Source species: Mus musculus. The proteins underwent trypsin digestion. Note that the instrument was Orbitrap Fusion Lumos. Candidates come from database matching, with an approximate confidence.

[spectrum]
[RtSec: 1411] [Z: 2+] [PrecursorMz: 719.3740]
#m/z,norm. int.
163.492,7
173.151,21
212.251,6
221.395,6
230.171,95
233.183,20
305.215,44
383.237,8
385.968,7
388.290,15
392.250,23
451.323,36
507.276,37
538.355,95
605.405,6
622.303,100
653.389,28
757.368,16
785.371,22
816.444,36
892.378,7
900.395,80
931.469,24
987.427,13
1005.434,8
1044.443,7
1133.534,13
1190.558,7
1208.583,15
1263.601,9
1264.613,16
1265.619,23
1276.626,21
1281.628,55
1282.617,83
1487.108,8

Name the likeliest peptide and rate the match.
[TMTpro]-SDDYDSK[TMTpro]
Probability: 0.99

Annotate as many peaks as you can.
y1+ at 451.323, y2+ at 538.355, y3+ at 653.389, y4+ at 816.444, y5+ at 931.469, b1+ at 392.250, b2+ at 507.276, b3+ at 622.303, b4+ at 785.371, b5+ at 900.395, b6+ at 987.427, a4+ at 757.368, tag ion at 305.215

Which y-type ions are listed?
y1, y2, y3, y4 and y5.

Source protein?
Cell cycle and apoptosis regulator protein 2 (Ccar2, Q8VDP4), residues 195 to 201.

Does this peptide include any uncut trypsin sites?
No, none.

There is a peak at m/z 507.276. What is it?
What appears at m/z 507.276 is b2+, namely the first 2 residues (SD), charge 1+.